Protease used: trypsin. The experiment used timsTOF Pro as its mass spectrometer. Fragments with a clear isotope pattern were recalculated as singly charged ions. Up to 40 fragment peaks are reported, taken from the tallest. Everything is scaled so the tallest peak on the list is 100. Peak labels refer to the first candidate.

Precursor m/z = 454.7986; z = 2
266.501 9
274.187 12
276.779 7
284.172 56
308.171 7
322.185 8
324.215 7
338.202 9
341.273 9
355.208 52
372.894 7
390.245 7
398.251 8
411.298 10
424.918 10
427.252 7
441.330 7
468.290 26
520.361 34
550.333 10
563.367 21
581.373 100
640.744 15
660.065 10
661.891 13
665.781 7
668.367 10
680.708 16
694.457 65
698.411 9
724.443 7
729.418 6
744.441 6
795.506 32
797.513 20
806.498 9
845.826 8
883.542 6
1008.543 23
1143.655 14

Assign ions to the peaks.
284.172 y2 +HK
355.208 y3 +A
468.290 y4 +L
581.373 y5 +L
694.457 y6 +I
795.506 y7 +T
398.251 y7^2
322.185 int. LAH
411.298 int. ILLA

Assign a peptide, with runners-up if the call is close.
LTILLAHK (0.99)